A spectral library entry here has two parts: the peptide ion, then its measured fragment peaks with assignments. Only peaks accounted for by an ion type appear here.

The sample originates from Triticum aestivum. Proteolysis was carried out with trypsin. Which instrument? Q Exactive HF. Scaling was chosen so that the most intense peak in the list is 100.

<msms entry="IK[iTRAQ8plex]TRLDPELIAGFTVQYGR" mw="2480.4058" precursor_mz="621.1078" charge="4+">
<peak_mz>136.075 175.119 232.140 395.203 506.237 516.326 523.262 564.852 629.374 685.915 723.378 742.457 742.958 777.974 806.489 870.446 927.466 998.504 1031.643</peak_mz>
<rel>25 15 8 13 6 74 26 7 100 79 34 19 19 8 14 12 41 25 10</rel>
<label>"Imm-Y" "y1" "y2" "y3" "y4-NH3" "b6^2" "y4" "b7^2" "b8^2" "b9^2" "y6" "b10^2" "b10^2 iso1" "b11^2" "b12^2" "y7" "y8" "y9" "b6"</label>
</msms>
Match confidence: 0.99

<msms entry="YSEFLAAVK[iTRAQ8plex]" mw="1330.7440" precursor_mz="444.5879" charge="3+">
<peak_mz>136.075 233.092 251.102 305.210 332.196 346.139 362.134 364.149 380.144 451.315 527.212 550.383 621.421</peak_mz>
<rel>34 8 6 6 8 9 10 15 7 100 6 18 8</rel>
<label>"Imm-Y" "b2-H2O" "b2" "intact tag" "internal FLA" "internal SEF-H2O" "b3-H2O" "internal SEF" "b3" "y1" "b4" "y2" "y3"</label>
</msms>
Match confidence: 0.99

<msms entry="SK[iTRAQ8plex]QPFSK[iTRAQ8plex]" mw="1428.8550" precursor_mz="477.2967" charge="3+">
<peak_mz>101.071 305.209 451.315 503.309 520.336 538.346 648.394 685.414 782.467</peak_mz>
<rel>55 43 56 50 75 100 43 41 63</rel>
<label>"Imm-Q" "intact tag" "y1" "b2-NH3" "b2" "y2" "b3" "y3" "y4"</label>
</msms>
Match confidence: 0.90

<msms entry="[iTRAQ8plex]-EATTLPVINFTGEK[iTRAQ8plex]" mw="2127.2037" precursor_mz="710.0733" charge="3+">
<peak_mz>169.133 197.128 228.134 234.123 262.118 305.208 310.212 424.254 434.251 451.314 505.288 580.357 588.325 606.336 637.378 689.372 707.383 738.425 792.472 802.456 820.466 885.494 917.519 999.535 1016.587 1129.671</peak_mz>
<rel>30 29 12 10 8 7 9 16 24 33 16 10 10 14 53 49 53 48 12 36 100 17 7 20 54 8</rel>
<label>"internal PV-CO" "internal PV" "internal IN" "internal NF-CO" "internal NF" "intact tag" "internal LPV" "internal PVIN" "b1" "y1" "b2" "y2" "b3-H2O" "b3" "y3" "b4-H2O" "b4" "y4" "a5" "b5-H2O" "b5" "y5" "b6" "y6" "b7" "b8"</label>
</msms>
Match confidence: 0.99

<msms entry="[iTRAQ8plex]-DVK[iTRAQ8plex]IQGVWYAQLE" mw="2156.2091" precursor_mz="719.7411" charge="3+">
<peak_mz>101.071 136.075 148.060 159.091 261.144 371.192 420.235 476.302 532.844 596.874 625.385 674.919 767.958 849.489 885.007 949.035</peak_mz>
<rel>19 47 34 41 38 10 31 29 19 23 62 100 39 28 15 13</rel>
<label>"Imm-Q" "Imm-Y" "y1" "Imm-W" "y2" "y3-H2O" "b1" "b3^2" "b4^2" "b5^2" "b6^2" "b7^2" "b8^2" "b9^2" "b10^2" "b11^2"</label>
</msms>
Match confidence: 0.99

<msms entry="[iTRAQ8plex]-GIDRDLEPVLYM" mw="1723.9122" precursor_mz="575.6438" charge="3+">
<peak_mz>104.053 136.075 150.058 305.209 313.120 431.237 487.780 552.301 600.827 650.361 706.903 1103.593 1271.723 1299.709</peak_mz>
<rel>11 100 24 4 16 13 5 33 56 30 6 10 7 4</rel>
<label>"Imm-M" "Imm-Y" "y1" "intact tag" "y2" "b5^2" "b6^2" "b7^2" "b8^2" "b9^2" "b10^2" "b7" "a9" "b9"</label>
</msms>
Match confidence: 0.99